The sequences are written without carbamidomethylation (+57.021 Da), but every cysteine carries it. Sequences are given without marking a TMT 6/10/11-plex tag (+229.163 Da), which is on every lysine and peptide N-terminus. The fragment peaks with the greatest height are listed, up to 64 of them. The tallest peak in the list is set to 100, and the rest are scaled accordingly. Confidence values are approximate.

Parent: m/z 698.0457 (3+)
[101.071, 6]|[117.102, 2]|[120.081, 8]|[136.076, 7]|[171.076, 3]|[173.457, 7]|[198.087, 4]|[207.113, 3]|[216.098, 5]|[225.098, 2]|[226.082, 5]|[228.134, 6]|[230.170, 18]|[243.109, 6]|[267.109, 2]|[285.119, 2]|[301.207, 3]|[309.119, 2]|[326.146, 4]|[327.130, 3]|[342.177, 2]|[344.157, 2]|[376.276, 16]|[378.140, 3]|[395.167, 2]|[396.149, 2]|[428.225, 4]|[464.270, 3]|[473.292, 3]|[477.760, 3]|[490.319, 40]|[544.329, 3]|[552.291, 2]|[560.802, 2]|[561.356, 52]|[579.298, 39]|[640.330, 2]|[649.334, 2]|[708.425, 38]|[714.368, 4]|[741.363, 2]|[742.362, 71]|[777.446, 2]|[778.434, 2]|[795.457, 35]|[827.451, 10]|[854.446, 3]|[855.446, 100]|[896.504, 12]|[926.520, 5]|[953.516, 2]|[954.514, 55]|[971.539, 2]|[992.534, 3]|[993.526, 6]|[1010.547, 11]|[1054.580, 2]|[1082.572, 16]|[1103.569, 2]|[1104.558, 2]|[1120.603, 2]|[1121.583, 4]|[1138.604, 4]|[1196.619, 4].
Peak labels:
376.276,y_1
490.319,y_2
561.356,y_3
708.425,y_4
795.457,y_5
896.504,y_6
1010.547,y_7
1138.604,y_8
301.207,b_1
464.270,b_2
579.298,b_3
742.362,b_4
855.446,b_5
954.514,b_6
1082.572,b_7
1196.619,b_8
473.292,y_2-NH3
544.329,y_3-NH3
777.446,y_5-H2O
778.434,y_5-NH3
992.534,y_7-H2O
993.526,y_7-NH3
1120.603,y_8-H2O
1121.583,y_8-NH3
560.802,y_8-H2O^2+
714.368,a_4
827.451,a_5
926.520,a_6
1054.580,a_7
198.087,internal NT-H2O
216.098,internal NT
228.134,internal VQ
243.109,internal QN
326.146,internal QNT-H2O
342.177,internal VQN
344.157,internal QNT
101.071,immonium Q
120.081,immonium F
136.076,immonium Y
230.170,cleaved tag
Assignment: AYDYLVQNTSFANK, probability 0.99
PTMs: only the fixed ones; Chemical formula: C90[13C]8H148N20[15N]2O28; Calculated mass: 2091.1043 Da; Precursor error: +5.3 ppm; Matched intensity: 91%; Bonds covered: 13 of 13; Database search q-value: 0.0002; Observed mass: 2091.115 Da; Residues whose order the peaks leave open: none

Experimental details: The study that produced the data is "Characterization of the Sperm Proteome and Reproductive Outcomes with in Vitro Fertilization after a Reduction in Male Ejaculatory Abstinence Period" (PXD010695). Sample from Homo sapiens. Experimental condition: material: sperm from semen; clinical group: normal. The peptides result from digestion with trypsin. The mass spectrometer used was Orbitrap Fusion, with HCD as the fragmentation method.